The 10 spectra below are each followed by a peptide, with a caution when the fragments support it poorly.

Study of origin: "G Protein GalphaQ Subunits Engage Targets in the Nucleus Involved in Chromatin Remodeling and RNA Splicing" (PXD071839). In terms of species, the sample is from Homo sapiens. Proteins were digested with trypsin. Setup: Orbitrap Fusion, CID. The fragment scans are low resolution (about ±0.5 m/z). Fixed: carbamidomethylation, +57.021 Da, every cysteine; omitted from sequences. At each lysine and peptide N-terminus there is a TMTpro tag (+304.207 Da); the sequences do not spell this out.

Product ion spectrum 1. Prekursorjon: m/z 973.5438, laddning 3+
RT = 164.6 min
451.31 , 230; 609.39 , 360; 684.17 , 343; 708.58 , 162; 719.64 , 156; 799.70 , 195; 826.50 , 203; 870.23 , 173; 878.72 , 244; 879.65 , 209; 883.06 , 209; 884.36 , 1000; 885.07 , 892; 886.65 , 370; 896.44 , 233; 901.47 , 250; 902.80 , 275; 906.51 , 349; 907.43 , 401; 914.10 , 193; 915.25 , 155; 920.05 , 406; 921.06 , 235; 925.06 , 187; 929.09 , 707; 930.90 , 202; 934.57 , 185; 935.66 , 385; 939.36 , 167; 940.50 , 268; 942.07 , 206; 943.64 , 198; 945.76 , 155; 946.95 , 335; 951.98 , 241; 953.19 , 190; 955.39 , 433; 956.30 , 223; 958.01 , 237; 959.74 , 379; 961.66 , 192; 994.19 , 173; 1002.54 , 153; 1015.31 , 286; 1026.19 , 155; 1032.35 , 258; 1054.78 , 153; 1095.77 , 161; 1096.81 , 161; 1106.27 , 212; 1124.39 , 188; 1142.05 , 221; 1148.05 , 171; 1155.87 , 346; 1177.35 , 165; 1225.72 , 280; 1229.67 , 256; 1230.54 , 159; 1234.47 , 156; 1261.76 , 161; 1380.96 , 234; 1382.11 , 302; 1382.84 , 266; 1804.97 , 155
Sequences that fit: none found
Neutral mass: 2917.610 Da

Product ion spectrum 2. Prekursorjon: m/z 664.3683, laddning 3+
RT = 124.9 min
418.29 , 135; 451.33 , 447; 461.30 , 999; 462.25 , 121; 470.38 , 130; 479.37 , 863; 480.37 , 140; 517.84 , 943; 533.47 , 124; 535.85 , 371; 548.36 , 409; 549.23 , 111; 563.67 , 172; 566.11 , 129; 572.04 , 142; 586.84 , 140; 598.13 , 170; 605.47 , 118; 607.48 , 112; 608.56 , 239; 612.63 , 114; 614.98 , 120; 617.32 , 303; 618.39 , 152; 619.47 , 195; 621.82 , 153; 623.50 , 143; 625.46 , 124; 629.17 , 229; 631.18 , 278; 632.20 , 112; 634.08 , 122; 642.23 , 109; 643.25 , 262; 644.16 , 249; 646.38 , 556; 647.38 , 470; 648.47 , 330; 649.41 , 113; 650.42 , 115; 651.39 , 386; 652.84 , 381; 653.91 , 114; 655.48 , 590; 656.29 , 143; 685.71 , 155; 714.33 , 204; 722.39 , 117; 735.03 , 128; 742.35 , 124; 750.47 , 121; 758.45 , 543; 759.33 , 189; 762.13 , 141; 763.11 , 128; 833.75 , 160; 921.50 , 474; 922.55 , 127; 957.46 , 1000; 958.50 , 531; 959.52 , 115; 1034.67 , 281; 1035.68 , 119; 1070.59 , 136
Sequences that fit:
- VADPAYLPTQQ[Deamidated]DVLR (0.65)
- VADPAYLPTQ[Deamidated]QDVLR (0.15)
Same sequence; the site is what is uncertain.
Neutral mass: 1990.083 Da
Peak assignments for the first candidate: 957.46: y8; 479.37: y8^2; 1070.59: y9 +L; 535.85: y9^2; 652.84: y11^2 +AY; 758.45: b5; 921.50: b6 +Y; 1034.67: b7 +L; 517.84: b7^2; 742.35: y6-NH3; 617.32: y10^2 or b9^2; 922.55: b6 iso1; 958.50: y8 iso1; 1035.68: b7 iso1

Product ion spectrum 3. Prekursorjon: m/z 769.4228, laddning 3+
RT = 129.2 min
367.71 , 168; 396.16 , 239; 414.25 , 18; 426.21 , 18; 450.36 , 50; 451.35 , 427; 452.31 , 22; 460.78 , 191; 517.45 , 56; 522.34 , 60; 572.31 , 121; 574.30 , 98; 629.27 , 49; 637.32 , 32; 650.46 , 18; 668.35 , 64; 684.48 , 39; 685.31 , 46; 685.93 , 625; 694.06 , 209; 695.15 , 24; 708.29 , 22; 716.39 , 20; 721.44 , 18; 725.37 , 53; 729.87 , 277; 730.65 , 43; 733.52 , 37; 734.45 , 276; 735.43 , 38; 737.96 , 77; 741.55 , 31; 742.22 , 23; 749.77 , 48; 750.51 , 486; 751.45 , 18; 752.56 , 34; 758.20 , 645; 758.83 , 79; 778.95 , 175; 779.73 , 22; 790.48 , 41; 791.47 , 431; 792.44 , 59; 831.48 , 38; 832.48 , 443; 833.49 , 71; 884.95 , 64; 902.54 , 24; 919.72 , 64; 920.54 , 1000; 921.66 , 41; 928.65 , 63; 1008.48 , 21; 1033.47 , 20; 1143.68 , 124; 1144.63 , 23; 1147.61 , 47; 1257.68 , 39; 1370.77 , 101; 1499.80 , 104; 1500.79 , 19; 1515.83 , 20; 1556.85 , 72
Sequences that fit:
- VDVDVP[Oxidation]DVNIEGPDAK (0.60)
Neutral mass: 2305.247 Da
Peak assignments: 451.35: y1 +K; 522.34: y2 +A; 734.45: y4 +PD; 791.47: y5 +G; 396.16: y5^2; 920.54: y6 +E; 460.78: y6^2; 517.45: y7^2 +I; 1147.61: y8 +N; 574.30: y8^2; 737.96: y11^2 +P[Oxidation]DV; 733.52: b4; 832.48: b5 +V; 694.06: b10^2; 1515.83: b11 +E; 758.20: b11^2; 928.65: b15^2; 902.54: y6-H2O; 729.87: y11-NH3^2; 1556.85: y12-NH3; 452.31: y1 iso1; 735.43: y4 iso1; 792.44: y5 iso1; 833.49: b5 iso1; 921.66: y6 iso1

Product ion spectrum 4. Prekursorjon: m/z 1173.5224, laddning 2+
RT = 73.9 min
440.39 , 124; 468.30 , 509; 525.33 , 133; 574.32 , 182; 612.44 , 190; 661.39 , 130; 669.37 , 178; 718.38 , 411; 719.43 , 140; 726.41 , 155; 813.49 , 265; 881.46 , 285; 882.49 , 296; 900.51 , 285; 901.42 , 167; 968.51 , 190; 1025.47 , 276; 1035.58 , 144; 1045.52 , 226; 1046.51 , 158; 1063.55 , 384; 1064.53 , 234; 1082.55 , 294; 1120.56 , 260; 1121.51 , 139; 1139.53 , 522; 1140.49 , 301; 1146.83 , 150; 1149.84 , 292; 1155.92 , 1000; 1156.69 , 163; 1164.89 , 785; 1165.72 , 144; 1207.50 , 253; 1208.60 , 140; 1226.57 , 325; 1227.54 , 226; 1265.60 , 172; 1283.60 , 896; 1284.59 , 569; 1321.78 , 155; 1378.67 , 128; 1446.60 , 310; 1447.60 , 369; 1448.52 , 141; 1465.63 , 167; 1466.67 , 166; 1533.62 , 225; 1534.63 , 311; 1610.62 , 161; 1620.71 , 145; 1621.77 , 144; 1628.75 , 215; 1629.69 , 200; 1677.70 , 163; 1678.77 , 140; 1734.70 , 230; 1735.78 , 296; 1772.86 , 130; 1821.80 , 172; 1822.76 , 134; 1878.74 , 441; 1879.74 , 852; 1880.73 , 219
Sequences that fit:
- YGSGGSSYGSGGGSYGSGGGGGGGR (0.99)
PTMs: only the fixed ones | Protein's organism: Homo sapiens | Neutral mass: 2345.030 Da
Peak assignments: 574.32: y8; 661.39: y9 +S; 718.38: y10 +G; 881.46: y11 +Y; 968.51: y12 +S; 1025.47: y13 +G; 1082.55: y14 +G; 1139.53: y15 +G; 1226.57: y16 +S; 1283.60: y17 +G; 1446.60: y18 +Y; 1533.62: y19 +S; 1620.71: y20 +S; 1677.70: y21 +G; 1734.70: y22 +G; 1821.80: y23 +S; 1878.74: y24 +G; 468.30: b1 +Y; 525.33: b2 +G; 612.44: b3 +S; 669.37: b4 +G; 726.41: b5 +G; 813.49: b6 +S; 900.51: b7 +S; 1063.55: b8 +Y; 1120.56: b9 +G; 1207.50: b10 +S; 1321.78: b12 +GG; 1378.67: b13 +G; 1465.63: b14 +S; 1628.75: b15 +Y; 1772.86: b17 +GS; 1265.60: y17-H2O; 882.49: b7-H2O; 1045.52: b8-H2O; 1447.60: b14-H2O; 440.39: a1; 1035.58: a8; 1164.89: p-H2O^2; 719.43: y10 iso1; 901.42: b7 iso1; 1046.51: b8-H2O iso1; 1140.49: y15 iso1; 1208.60: b10 iso1; 1227.54: y16 iso1; 1284.59: y17 iso1; 1448.52: b14-H2O iso1; 1466.67: b14 iso1; 1621.77: y20 iso1; 1629.69: b15 iso1; 1678.77: y21 iso1; 1735.78: y22 iso1; 1822.76: y23 iso1

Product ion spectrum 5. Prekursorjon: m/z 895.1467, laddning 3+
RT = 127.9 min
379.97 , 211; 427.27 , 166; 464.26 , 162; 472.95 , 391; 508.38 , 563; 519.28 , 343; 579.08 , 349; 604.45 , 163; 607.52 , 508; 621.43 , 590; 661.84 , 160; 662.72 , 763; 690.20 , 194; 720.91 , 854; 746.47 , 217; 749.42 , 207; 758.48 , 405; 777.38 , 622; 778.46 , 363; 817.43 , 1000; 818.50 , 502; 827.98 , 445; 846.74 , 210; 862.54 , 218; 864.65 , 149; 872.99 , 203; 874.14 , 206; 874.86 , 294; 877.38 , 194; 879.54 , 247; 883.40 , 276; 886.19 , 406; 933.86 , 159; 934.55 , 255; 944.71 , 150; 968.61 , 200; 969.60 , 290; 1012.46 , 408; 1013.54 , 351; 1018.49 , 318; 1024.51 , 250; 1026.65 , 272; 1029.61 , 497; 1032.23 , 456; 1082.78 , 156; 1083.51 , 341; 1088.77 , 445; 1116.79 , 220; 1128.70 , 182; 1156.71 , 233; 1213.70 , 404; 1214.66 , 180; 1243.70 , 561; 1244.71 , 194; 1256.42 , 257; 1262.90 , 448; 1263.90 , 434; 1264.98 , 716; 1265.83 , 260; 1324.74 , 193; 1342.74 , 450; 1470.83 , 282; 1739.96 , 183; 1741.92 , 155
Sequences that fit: no confident match
Neutral mass: 2682.418 Da

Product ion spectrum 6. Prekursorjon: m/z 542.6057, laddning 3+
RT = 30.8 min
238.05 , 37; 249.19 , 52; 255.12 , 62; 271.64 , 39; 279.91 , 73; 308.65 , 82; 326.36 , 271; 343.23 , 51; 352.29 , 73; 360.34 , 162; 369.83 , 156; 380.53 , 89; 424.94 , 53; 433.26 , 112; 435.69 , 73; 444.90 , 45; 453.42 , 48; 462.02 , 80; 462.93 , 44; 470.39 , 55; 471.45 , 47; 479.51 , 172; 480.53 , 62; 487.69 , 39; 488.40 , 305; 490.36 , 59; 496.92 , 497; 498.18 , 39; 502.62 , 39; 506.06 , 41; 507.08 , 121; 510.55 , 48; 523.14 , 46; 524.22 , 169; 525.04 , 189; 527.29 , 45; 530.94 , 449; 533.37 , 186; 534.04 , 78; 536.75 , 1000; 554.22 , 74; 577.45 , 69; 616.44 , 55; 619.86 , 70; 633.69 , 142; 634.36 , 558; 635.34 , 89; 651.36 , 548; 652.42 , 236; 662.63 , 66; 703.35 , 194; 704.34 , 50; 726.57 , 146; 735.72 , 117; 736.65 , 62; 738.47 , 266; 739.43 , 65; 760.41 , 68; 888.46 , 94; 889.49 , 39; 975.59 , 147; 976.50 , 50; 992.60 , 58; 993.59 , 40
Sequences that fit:
- QGSGS[Dehydrated]GQSPGHGQR (0.45)
- QGS[Dehydrated]GSGQSPGHGQR (0.40)
Same sequence; the site is what is uncertain.
Protein's organism: Homo sapiens | Neutral mass: 1624.795 Da
Peak assignments for the first candidate: 360.34: y3 +GQR; 249.19: y4^2 +H; 554.22: y5 +G; 651.36: y6 +P; 326.36: y6^2; 738.47: y7 +S; 369.83: y7^2; 992.60: y10 +S[Dehydrated]GQ; 496.92: y10^2; 433.26: b1 +Q; 490.36: b2 +G; 577.45: b3 +S; 634.36: b4 +G; 703.35: b5 +S[Dehydrated]; 760.41: b6 +G; 888.46: b7 +Q; 444.90: b7^2; 975.59: b8 +S; 488.40: b8^2; 633.69: b11^2 +PGH; 726.57: b13^2 +GQ; 343.23: y3-NH3; 616.44: b4-H2O; 479.51: b8-H2O^2; 635.34: b4 iso1; 652.42: y6 iso1; 704.34: b5 iso1; 739.43: y7 iso1; 889.49: b7 iso1; 976.50: b8 iso1; 993.59: y10 iso1

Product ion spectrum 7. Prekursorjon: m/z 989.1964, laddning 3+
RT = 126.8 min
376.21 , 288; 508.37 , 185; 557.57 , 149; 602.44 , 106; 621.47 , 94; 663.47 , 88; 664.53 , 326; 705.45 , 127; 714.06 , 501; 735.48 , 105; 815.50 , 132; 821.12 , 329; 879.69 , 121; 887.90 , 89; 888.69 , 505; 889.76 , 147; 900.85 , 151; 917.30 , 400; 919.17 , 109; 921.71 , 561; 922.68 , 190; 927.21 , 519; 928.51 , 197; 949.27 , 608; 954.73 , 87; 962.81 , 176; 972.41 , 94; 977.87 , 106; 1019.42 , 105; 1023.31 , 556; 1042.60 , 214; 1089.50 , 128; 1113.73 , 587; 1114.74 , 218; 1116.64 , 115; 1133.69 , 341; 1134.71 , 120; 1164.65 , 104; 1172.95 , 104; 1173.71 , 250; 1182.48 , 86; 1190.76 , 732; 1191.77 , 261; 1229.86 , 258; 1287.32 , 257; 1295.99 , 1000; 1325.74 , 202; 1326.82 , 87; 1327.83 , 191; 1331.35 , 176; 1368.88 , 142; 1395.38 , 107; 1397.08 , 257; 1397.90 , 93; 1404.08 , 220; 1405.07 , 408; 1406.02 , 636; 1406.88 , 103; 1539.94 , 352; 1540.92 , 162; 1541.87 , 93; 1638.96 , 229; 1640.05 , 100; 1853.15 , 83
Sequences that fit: no peptide assigned
Neutral mass: 2964.567 Da

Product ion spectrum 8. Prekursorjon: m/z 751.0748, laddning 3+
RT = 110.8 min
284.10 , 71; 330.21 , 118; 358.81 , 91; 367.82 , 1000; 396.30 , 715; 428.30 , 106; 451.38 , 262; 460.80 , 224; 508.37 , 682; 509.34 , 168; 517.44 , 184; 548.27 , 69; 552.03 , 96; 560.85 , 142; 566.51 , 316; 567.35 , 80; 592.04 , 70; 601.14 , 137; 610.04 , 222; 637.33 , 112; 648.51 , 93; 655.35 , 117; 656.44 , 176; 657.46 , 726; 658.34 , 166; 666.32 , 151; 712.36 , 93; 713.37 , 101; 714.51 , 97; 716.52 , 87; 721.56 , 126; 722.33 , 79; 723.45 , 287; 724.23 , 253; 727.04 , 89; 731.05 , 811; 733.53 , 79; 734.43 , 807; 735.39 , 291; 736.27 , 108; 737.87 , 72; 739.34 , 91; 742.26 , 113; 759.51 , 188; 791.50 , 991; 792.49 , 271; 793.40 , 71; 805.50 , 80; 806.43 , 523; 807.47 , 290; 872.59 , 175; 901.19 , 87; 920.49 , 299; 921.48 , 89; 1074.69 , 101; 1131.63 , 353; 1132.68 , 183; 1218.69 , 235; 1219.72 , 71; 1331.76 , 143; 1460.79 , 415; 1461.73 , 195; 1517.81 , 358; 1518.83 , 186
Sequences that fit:
- VDTN[Deamidated]APDLSLEGPEGK (0.95)
PTMs: deamidation on N4 | Protein's organism: Homo sapiens | Neutral mass: 2250.203 Da
Peak assignments: 451.38: y1 +K; 508.37: y2 +G; 637.33: y3 +E; 734.43: y4 +P; 367.82: y4^2; 791.50: y5 +G; 396.30: y5^2; 920.49: y6 +E; 460.80: y6^2; 517.44: y7^2 +L; 560.85: y8^2 +S; 723.45: y11^2 +PDL; 806.43: b5; 1131.63: b8 +PDL; 566.51: b8^2; 1218.69: b9 +S; 610.04: b9^2; 1331.76: b10 +L; 1460.79: b11 +E; 731.05: b11^2; 1517.81: b12 +G; 872.59: b14^2 +PE; 901.19: b15^2 +G; 716.52: y4-H2O; 552.03: y8-H2O^2; 657.46: b10-H2O^2; 509.34: y2 iso1; 792.49: y5 iso1; 807.47: b5 iso1; 921.48: y6 iso1; 1132.68: b8 iso1; 1219.72: b9 iso1; 1461.73: b11 iso1; 1518.83: b12 iso1

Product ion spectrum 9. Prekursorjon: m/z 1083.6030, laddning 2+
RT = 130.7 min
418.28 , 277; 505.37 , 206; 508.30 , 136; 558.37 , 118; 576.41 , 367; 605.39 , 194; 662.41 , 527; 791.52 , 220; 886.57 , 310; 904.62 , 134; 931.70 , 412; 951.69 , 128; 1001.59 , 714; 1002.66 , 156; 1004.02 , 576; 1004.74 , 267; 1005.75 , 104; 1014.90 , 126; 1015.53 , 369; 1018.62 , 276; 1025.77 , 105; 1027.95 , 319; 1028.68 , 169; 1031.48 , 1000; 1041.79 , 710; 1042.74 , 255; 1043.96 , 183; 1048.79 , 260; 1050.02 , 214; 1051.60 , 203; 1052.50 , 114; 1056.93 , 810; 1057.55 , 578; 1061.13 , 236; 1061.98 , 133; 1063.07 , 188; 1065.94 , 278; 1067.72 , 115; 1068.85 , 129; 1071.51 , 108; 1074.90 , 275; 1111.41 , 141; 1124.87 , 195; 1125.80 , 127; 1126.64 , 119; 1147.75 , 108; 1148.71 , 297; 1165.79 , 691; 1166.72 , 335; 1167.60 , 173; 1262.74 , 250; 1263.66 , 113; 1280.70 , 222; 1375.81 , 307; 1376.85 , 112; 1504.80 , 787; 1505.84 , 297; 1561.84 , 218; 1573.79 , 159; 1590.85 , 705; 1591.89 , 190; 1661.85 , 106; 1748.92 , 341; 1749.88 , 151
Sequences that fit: not identified
Neutral mass: 2165.191 Da

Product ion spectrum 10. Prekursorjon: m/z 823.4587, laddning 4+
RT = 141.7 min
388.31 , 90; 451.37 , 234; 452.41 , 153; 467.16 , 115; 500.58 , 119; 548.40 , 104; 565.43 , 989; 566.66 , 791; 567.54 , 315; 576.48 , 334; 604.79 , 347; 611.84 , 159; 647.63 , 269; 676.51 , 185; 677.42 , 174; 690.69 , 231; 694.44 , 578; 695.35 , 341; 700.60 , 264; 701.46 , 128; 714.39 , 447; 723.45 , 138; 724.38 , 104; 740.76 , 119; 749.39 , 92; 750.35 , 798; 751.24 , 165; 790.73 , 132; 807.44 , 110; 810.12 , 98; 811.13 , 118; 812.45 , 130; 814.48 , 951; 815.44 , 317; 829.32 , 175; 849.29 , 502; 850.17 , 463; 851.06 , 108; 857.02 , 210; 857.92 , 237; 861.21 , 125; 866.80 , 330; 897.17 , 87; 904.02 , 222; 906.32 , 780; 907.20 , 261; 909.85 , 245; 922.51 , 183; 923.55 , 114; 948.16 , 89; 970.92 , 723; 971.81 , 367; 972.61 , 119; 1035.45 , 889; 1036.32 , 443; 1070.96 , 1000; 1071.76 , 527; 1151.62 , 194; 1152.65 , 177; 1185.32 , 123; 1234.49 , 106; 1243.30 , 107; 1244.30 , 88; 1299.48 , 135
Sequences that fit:
- LASYLDKVQ[Deamidated]ALEEANNDLENK (0.40)
- LASYLDKVQALEEANN[Deamidated]DLENK (0.15)
- LASYLDKVQALEEAN[Deamidated]NDLENK (0.15)
Same sequence; the site is what is uncertain.
Neutral mass: 3289.806 Da
Peak assignments for the first candidate: 451.37: y1 +K; 565.43: y2 +N; 694.44: y3 +E; 807.44: y4 +L; 922.51: y5 +D; 740.76: y10^2; 897.17: y13^2 +Q[Deamidated]AL; 576.48: b3 +LAS; 700.60: b7^2; 750.35: b8^2 +V; 814.48: b9^2 +Q[Deamidated]; 970.92: b12^2 +ALE; 1035.45: b13^2 +E; 1070.96: b14^2 +A; 1185.32: b16^2 +NN; 1299.48: b18^2 +DL; 548.40: a3 or y2-NH3; 695.35: y3 iso1; 923.55: y5 iso1